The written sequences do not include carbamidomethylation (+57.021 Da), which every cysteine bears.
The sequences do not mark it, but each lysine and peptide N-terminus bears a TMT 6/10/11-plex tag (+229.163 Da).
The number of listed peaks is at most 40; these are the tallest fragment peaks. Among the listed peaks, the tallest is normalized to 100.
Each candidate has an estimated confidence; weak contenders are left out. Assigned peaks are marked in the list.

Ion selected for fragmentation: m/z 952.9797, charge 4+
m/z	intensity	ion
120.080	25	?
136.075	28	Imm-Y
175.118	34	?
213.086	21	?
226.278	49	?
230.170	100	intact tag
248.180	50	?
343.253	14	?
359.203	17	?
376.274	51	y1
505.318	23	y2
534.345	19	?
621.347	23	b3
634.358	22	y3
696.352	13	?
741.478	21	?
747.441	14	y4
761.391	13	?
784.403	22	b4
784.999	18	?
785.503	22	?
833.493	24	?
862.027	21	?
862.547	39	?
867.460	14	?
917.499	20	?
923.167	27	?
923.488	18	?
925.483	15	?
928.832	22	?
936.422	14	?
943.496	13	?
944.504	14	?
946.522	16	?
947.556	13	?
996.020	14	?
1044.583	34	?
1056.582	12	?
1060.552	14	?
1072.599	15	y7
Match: DIYYNNM[Oxidation]EEVCGGEKPYLSPDILEEK
Conf.: probable, 90%
Chemical formula: C160[13C]12H265N34[15N]3O55S2
Precursor error: +1.7 ppm
Cleavages seen: 7 of 25
Protein match: Atlastin-3 (ATL3, Q6DD88)
Residues: 361-386
Order taken from the database: D1-Y3, N5-S19, P20-I22

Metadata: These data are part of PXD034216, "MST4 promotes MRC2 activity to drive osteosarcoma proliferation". In terms of species, the sample is from Homo sapiens. Sample details: strain: SaOS-2; material: osteosarcoma cells; tmt mix: MST4 overexpression and empty vector control, three replicates each. The peptides result from digestion with trypsin. Spectra were recorded on Orbitrap Fusion using HCD fragmentation.